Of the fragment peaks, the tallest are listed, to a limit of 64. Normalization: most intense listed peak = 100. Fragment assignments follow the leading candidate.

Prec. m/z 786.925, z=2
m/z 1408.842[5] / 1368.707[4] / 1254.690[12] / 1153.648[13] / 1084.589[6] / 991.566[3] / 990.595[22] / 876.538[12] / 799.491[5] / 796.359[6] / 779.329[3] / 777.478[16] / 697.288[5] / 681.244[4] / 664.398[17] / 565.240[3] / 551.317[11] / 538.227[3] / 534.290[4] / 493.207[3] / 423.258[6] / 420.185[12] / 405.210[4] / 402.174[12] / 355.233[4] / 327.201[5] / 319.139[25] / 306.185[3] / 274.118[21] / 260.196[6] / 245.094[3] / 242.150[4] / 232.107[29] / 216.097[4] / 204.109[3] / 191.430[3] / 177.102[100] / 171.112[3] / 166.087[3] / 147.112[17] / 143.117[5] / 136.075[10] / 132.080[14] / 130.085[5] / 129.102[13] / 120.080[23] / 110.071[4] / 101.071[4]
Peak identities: 147.112 [y1 +K] | 260.196 [y2 +I] | 423.258 [y3 +Y] | 551.317 [y4 +Q] | 664.398 [y5 +L] | 777.478 [y6 +L] | 990.595 [y8 +NV] | 1153.648 [y9 +Y] | 1254.690 [y10 +T] | 319.139 [b2 +[Carbamidomethyl]-FN] | 420.185 [b3 +T] | 697.288 [b5 +YN] | 796.359 [b6 +V] | 129.102 [y1-18] | 130.085 [y1-17] | 534.290 [y4-17] | 402.174 [b3-18] | 565.240 [b4-18] | 779.329 [b6-17] | 177.102 [a1] | 216.097 [internal NT] | 242.150 [internal LQ] | 327.201 [internal NVL] | 355.233 [internal LLQ] | 405.210 [internal LQY] | 101.071 [imm. Q] | 120.080 [imm. F] | 136.075 [imm. Y]
Rank 1: [Carbamidomethyl]-FNTYNVLLQYIK
Probability correct: 70%
Lower-ranked matches: something else, probability 30%
Measured neutral mass: 1571.835 Da

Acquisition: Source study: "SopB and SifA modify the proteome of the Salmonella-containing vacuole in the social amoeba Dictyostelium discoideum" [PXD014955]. Species listed for the study: Dictyostelium discoideum and Salmonella enterica subsp. enterica serovar Typhimurium str. 14028S. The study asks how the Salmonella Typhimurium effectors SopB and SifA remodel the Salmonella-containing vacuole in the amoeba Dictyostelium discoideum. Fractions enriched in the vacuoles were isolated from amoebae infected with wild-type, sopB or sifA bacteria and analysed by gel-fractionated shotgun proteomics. Sample conditions: fraction: gel slice 2. Protein digestion was performed with trypsin. Acquisition details: instrument Q Exactive, fragmentation HCD.